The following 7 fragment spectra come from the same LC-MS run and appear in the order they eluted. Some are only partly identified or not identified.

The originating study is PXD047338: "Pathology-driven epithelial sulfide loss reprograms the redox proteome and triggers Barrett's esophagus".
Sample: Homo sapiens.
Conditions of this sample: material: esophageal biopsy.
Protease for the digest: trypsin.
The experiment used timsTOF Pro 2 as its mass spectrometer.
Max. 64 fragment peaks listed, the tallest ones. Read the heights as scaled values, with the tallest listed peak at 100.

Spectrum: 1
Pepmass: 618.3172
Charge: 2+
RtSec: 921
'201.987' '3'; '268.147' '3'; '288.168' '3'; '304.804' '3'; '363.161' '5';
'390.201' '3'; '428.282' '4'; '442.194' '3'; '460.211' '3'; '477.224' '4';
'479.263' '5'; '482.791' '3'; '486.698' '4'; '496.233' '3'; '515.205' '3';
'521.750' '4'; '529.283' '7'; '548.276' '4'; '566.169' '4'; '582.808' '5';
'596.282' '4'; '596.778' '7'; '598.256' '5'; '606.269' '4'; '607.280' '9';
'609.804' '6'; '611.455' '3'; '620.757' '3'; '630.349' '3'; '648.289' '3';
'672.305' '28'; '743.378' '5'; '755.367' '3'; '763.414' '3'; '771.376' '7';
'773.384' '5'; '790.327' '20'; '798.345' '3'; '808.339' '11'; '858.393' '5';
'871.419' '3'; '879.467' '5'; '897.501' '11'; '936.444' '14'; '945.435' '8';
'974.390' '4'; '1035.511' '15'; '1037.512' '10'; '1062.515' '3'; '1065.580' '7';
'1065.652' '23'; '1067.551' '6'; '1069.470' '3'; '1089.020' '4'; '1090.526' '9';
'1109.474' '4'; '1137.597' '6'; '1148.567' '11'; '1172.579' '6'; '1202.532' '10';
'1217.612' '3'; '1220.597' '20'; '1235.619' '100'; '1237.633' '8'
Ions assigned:
390.201	y3 +ENK
477.224	y4 +S
606.269	y5 +E
808.339	y6 +W(ox)
936.444	y7 +K
1035.511	y8 +V
1148.567	y9 +L
428.282	b4
630.349	b5 +W(ox)
460.211	y4-NH3
790.327	y6-H2O
609.804	prec-NH3++
1235.619	prec
Top hit: SLVKW(ox)ESENK, strong, 90%
Elemental formula: C54H86N14O19
Explained intensity: 39%
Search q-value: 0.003
Measured neutral mass: 1234.620 Da
Order not fixed by the main ion series: E8-K10

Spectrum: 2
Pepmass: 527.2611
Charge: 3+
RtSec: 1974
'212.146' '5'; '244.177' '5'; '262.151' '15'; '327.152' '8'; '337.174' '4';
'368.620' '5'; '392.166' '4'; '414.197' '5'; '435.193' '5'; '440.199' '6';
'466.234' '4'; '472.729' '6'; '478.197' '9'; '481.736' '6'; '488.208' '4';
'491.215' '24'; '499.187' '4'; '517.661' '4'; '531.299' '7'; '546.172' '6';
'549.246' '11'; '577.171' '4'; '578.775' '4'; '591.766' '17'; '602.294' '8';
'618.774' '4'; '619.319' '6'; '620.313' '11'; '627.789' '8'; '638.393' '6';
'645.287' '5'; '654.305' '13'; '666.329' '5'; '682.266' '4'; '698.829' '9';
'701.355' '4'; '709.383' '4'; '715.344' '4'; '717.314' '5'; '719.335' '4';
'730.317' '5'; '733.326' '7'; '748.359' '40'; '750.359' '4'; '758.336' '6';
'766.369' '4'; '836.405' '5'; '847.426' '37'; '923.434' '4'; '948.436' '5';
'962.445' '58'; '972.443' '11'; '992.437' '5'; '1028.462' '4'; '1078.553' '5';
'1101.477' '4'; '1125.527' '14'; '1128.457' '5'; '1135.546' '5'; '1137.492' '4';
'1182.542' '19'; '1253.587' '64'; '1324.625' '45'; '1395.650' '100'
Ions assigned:
262.151	y2 +SR
491.215	y4 +N(deam)N
619.319	y5 +K
748.359	y6 +E
847.426	y7 +V
962.445	y8 +D
481.736	y8++
1125.527	y9 +Y
1182.542	y10 +G
591.766	y10++
1253.587	y11 +A
1324.625	y12 +A
1395.650	y13 +A
602.294	y5-NH3
472.729	y8-H2O++
618.774	y11-NH3++
654.305	y12-NH3++
715.344	b8-H2O
Top hit: ALAAAGYDVEKN(deam)NSR, weak, 55% or ALAAAGYDVEKNN(deam)SR, weak, 45%
The fragments leave the site open.
Measured neutral mass: 1578.761 Da

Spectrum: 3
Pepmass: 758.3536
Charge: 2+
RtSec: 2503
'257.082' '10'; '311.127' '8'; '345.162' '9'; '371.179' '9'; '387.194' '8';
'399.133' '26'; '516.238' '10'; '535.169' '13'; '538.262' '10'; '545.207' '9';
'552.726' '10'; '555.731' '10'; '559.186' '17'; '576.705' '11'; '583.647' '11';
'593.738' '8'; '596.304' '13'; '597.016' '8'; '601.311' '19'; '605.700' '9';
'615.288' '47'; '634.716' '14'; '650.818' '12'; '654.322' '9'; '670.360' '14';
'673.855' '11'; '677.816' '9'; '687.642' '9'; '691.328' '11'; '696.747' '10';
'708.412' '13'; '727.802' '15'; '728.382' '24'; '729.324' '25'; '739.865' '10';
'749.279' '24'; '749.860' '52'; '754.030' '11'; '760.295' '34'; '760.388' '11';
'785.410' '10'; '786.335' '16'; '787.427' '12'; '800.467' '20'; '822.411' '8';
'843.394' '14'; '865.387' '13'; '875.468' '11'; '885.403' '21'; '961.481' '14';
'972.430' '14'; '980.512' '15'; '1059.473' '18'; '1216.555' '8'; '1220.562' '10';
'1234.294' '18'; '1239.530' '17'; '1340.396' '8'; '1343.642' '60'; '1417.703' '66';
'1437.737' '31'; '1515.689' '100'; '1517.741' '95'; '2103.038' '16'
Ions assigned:
729.324	y7
786.335	y8 +G
885.403	y9 +V
972.430	y10 +S
1059.473	y11 +S
615.288	y13++ +GL
1343.642	y15 +GG
787.427	y9-H3PO4
961.481	y11-H3PO4
673.855	y16-H3PO4++
1515.689	prec
Top hit: ATGGGLSSVGGGS(ph)STIK, weak, 40% or ATGGGLSSVGGGSS(ph)TIK, weak, 40% or ATGGGLSSVGGGSST(ph)IK, very weak, 20%
The fragments leave the site open.
Measured neutral mass: 1514.693 Da

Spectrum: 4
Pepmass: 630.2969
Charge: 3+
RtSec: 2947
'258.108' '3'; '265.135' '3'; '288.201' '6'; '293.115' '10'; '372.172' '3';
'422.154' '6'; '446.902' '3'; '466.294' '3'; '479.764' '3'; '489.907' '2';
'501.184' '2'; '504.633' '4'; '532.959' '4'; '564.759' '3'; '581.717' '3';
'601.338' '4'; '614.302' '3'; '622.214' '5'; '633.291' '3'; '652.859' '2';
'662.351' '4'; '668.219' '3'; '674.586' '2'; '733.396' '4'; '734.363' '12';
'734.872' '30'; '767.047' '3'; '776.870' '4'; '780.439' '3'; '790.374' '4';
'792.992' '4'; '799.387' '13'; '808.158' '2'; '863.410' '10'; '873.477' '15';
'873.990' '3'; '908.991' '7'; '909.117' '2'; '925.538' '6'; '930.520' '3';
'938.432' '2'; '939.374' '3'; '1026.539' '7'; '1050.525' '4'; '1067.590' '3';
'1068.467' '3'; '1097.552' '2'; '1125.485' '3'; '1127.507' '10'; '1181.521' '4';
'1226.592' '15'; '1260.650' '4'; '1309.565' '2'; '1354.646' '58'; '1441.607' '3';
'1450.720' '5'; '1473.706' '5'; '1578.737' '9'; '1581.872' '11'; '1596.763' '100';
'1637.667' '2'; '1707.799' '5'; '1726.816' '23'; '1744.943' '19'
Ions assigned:
288.201	y2 +LR
1097.552	y10
1226.592	y11 +Q(deam)
1354.646	y12 +Q
734.363	y13++ +L
1596.763	y14 +E
863.410	y15++ +E
293.115	b2 +YE
422.154	b3 +E
1450.720	y13-NH3
1578.737	y14-H2O
790.374	y14-NH3++
1707.799	y15-H2O
258.108	internal QQ(deam)
Top hit: YEELQQ(deam)TAGRHGDDLR, moderate, 75% or YEELQ(deam)QTAGRHGDDLR, very weak, 10%
The fragments leave the site open.
Measured neutral mass: 1887.869 Da

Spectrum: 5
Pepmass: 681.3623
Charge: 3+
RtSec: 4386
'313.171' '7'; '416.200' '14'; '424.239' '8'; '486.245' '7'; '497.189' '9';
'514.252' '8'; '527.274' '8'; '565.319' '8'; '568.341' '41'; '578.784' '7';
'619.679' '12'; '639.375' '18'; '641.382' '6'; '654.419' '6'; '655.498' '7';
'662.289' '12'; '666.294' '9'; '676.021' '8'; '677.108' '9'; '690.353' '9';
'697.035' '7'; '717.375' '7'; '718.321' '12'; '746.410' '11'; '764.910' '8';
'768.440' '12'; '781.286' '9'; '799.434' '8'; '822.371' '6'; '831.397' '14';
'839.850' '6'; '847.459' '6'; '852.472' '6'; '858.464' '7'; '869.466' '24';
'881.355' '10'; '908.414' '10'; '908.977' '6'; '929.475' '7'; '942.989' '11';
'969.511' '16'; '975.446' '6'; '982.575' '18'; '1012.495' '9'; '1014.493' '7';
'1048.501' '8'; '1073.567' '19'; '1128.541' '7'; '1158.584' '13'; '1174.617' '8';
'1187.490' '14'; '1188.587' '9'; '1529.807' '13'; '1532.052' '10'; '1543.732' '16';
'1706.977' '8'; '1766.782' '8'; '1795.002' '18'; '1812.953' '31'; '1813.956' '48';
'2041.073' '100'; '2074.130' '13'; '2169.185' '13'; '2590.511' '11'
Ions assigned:
746.410	y6
847.459	y7 +T
424.239	y7++
1073.567	y9 +PE
1188.587	y10 +D
764.910	y13++ +IKV
1813.956	y16 +DGL
514.252	b5
969.511	b9
Top hit: DLDGLIKVDPETNKN(deam)ITR, weak, 40% or DLDGLIKVDPETN(deam)KNITR, very weak, 25%
The fragments leave the site open.
Measured neutral mass: 2041.065 Da

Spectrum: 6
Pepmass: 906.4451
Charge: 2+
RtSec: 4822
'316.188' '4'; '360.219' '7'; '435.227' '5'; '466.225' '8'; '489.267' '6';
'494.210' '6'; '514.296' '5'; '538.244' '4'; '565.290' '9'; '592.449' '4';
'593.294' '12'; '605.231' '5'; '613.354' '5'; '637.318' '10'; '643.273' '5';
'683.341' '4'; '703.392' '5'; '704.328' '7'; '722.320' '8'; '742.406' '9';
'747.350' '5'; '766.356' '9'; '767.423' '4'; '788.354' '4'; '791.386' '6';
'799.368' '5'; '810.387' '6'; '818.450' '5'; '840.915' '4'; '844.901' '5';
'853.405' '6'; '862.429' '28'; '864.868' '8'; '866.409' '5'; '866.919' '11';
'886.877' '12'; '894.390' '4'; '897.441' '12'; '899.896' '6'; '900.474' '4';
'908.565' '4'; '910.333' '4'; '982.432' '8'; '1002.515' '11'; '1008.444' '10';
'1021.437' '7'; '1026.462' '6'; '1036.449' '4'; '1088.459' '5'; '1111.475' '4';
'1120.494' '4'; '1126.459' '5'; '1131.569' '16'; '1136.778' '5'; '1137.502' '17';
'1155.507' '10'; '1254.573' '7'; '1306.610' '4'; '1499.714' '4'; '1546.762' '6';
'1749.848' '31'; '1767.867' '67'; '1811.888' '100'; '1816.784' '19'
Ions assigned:
360.219	y3 +NVK
489.267	y4 +E
703.392	y6 +TI
1002.515	y9 +PSD
1155.507	y10 +E(al)
1254.573	y11 +V
799.368	y14++ +TLE
316.188	b3 +TIT
810.387	b7
1137.502	y10-H2O
897.441	prec-H2O++
1811.888	prec
Top hit: TITLEVEPSDTIENVK plus an aluminium ion in place of three protons (+23.958 Da), site not determined, weak, 40%
Measured neutral mass: 1810.876 Da

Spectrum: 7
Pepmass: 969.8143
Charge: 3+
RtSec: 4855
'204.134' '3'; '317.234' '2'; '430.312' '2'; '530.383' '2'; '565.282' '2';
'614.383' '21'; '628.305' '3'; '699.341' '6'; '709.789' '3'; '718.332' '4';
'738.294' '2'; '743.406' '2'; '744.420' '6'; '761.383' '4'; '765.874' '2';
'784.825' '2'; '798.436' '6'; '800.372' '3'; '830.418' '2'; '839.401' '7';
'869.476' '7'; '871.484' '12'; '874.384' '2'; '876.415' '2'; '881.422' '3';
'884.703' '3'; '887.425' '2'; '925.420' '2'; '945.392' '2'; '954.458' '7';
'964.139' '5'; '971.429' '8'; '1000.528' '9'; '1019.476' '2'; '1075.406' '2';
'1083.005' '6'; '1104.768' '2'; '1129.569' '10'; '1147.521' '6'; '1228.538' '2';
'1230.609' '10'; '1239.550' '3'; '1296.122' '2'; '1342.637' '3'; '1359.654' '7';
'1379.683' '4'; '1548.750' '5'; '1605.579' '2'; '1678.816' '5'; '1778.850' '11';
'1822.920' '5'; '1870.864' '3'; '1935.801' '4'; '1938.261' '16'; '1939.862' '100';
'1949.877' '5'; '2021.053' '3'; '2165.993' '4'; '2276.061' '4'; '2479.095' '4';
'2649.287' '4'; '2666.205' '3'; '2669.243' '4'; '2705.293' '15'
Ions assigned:
204.134	y2 +GK
614.383	y6
871.484	y8 +QE
1000.528	y9 +E
1129.569	y10 +E
565.282	y10++
1230.609	y11 +T
1359.654	y12 +E
2666.205	y25
798.436	b7
869.476	b8 +A
718.332	b14++
1548.750	b15 +L
839.401	b16++ +E
1778.850	b17 +T
954.458	b18++ +E
1083.005	b20++ +EQ
1147.521	b21++ +E
1239.550	b23++ +PS
1296.122	b24++ +I
1342.637	y12-NH3
925.420	y17-NH3++
1949.877	y18-H2O
765.874	b15-H2O++
830.418	b16-H2O++
881.422	b17-NH3++
2276.061	b21-H2O
964.139	prec-NH3+++
628.305	internal PNTPFA
Top hit: LKPNTPFAATSSM(diox)GLETEEQEPSIIGK, strong, 85%
Elemental formula: C125H203N31O46S
Explained intensity: 42%
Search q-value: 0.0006
Measured neutral mass: 2906.421 Da
Order not fixed by the main ion series: L1-K2, P3-F7, A9-G14, P22-S23, G26-K27